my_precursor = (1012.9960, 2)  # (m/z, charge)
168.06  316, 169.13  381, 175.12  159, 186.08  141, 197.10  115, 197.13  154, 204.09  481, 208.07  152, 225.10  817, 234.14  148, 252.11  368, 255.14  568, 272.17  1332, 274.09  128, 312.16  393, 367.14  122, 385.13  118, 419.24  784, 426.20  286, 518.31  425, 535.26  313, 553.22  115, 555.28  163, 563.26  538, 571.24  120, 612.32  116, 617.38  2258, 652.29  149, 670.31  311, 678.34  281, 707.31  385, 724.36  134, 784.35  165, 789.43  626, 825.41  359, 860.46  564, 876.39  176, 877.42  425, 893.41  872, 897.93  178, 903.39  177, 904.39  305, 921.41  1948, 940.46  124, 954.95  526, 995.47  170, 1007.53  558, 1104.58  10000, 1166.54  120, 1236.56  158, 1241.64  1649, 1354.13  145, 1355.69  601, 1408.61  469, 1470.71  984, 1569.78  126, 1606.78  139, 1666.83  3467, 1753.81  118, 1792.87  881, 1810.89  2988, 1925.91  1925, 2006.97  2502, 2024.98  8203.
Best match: VN[Deamidated]GSPVDNHPFAGDVVFPR
Certainty: secure
Modified residues: deamidation on N2; Formula: C91H133N25O28; Monoisotopic mass: 2023.9752 Da; Mass error: +1.1 ppm; Backbone bonds with an ion: 16 of 18; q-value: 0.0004; Source protein: Neural cell adhesion molecule L1-like protein (CHL1, O00533); Protein positions: 366-384; Neutral mass: 2023.977 Da; Order not shown by the fragments: G3-S4, G13-D14
Identified fragments:
  1104.58 y10
  2024.98 parent
  1666.83 y15
  1810.89 y17
  617.38 y5
  921.41 b9
  1925.91 y18
  1241.64 y11
  272.17 y2
  1470.71 y13
  1792.87 y17-18
  893.41 a9
  419.24 y3
  789.43 y7
  1355.69 y12
  255.14 y2-17
  860.46 y8
  1007.53 y9
  563.26 internal PVDNH
  954.95 y18-17(2+)
  1408.61 b14
  518.31 y4
  877.42 b17(2+)
  312.16 internal PVD
  169.13 internal PV-28
  252.11 internal NH
  825.41 y15-17(2+)
  670.31 b7
  904.39 b9-17
  426.20 internal PVDN
  678.34 y12(2+)
  903.39 b9-18
  784.35 b8
  555.28 b6
  175.12 y1
  1236.56 b12
  197.13 internal PV
  652.29 b7-18
  1569.78 y14
  367.14 internal DNH
  1753.81 b17
  612.32 y11-18(2+)

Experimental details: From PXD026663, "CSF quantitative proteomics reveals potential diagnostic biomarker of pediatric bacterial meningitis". Species sampled: Homo sapiens. Sample details: material: cerebrospinal fluid. Proteins were subjected to digestion with trypsin. Acquisition was done on Q Exactive. The peak lists were processed by MaxQuant, which moves fragments of known charge to their 1+ m/z.